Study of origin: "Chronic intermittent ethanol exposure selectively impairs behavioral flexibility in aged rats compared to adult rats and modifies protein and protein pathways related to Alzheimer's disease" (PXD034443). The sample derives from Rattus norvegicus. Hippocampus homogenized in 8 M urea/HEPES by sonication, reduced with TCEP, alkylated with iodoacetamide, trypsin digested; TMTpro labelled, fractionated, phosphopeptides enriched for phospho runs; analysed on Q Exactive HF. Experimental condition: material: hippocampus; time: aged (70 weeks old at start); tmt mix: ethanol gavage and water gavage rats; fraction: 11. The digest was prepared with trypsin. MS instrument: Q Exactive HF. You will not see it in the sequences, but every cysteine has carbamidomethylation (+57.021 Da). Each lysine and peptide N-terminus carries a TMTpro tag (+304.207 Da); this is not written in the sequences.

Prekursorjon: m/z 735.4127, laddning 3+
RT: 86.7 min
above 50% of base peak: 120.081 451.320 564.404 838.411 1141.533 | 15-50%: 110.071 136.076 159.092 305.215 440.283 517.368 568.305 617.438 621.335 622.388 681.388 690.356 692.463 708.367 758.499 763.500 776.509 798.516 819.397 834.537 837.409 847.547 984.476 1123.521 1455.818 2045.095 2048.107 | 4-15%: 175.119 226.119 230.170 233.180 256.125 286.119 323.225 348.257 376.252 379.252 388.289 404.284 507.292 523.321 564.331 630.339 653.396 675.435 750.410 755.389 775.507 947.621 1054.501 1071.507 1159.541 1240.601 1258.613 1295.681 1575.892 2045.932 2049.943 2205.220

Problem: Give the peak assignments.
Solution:
451.320: y1
564.404: y2
692.463: y3
763.500: y4
834.537: y5
947.621: y6
376.252: b1
507.292: b2
621.335: b3
708.367: b4
837.409: b5
984.476: b6
1071.507: b7
675.435: y3-NH3
690.356: b4-H2O
819.397: b5-H2O
348.257: a1
120.081: imm. F
305.215: tag ion

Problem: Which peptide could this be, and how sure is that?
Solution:
- AMNSEFSSVLAAQLK | 99%